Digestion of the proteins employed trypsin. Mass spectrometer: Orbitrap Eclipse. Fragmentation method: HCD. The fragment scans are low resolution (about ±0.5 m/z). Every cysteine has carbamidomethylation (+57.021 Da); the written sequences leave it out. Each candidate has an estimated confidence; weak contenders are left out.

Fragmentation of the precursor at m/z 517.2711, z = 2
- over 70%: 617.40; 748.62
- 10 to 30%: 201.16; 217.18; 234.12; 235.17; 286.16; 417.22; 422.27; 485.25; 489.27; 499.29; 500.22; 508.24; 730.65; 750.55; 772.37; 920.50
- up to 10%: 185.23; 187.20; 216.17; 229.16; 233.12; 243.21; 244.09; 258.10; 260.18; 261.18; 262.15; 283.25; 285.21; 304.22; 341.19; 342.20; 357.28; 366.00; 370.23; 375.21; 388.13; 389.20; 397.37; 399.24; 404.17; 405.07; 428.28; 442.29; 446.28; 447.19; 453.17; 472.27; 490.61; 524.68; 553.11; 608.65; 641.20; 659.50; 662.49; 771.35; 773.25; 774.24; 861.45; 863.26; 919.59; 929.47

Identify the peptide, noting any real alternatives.
GDIMTVLER
Estimated confidence: 0.99

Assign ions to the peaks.
304.22 y2, 617.40 y5, 748.62 y6, 861.45 y7, 286.16 b3, 499.29 y4-NH3, 422.27 y7-H2O²⁺, 258.10 a3, 417.22 b4 or y3, 508.24 p-H2O²⁺

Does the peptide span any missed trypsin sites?
No site was missed.

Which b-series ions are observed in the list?
b3.

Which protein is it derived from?
Breast cancer anti-estrogen resistance protein 1 (Bcar1, Q61140), residues 27 to 35.

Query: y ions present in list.
y2, y5, y6 and y7.